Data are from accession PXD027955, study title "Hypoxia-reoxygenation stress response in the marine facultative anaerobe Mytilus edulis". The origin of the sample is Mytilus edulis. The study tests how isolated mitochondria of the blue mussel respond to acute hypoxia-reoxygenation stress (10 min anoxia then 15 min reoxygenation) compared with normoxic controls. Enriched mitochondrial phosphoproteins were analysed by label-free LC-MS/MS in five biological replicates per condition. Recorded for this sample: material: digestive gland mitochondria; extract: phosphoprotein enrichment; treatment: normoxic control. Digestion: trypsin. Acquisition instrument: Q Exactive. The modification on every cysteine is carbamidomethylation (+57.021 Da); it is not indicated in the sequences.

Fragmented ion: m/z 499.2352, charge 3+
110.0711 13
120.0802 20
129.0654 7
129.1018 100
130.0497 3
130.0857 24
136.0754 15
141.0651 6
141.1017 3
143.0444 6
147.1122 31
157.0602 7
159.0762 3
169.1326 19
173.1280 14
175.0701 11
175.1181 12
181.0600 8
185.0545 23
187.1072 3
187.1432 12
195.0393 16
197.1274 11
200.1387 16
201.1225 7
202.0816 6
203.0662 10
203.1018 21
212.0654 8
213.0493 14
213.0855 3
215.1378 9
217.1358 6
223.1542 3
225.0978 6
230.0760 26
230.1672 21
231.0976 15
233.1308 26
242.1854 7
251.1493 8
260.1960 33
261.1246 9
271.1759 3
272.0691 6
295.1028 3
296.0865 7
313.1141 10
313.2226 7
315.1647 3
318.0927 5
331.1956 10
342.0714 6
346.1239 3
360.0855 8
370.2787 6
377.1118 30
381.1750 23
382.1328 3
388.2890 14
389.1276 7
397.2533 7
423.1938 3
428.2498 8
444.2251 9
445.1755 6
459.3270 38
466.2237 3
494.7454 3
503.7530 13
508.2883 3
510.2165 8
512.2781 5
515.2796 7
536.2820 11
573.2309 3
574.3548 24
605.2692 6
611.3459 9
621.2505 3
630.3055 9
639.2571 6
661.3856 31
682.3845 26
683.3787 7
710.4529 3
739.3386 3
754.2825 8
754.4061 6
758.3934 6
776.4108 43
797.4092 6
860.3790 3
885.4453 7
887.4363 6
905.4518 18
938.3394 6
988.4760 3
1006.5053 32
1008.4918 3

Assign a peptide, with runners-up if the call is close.
DNM[Oxidation]ITEDSDAKLK (prob. 0.99)

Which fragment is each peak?
y1-H2O (129.1018) | y1-NH3 (130.0857) | y1 (147.1122) | a2 (202.0816) | b2-H2O (212.0654) | b2-NH3 (213.0493) | b2 (230.0760) | y4++ (230.1672) | y2-H2O (242.1854) | y2 (260.1960) | b3-CH4SO (313.1141) | internal AKL (313.2226) | internal DAK (315.1647) | internal DSD (318.0927) | y6++ (331.1956) | internal TED (346.1239) | b3-NH3 (360.0855) | y3-H2O (370.2787) | b3 (377.1118) | y3 (388.2890) | internal DSDA (389.1276) | internal DAKL (428.2498) | y8-H2O++ (444.2251) | y4 (459.3270) | y9-H2O++ (494.7454) | y9++ (503.7530) | b5-H2O (573.2309) | y5 (574.3548) | y6 (661.3856) | y7-H2O (758.3934) | y7 (776.4108) | y8-H2O (887.4363) | y8 (905.4518) | y9 (1006.5053)

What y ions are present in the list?
y1, y2, y3, y4, y5, y6, y7, y8 and y9.

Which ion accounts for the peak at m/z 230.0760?
m/z 230.0760 is labelled b2, which refers to the first 2 residues (DN), charge 1+.

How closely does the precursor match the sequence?
Since the calculated m/z is 499.2363, the error works out to -2.3 ppm.

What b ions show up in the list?
b2 and b3.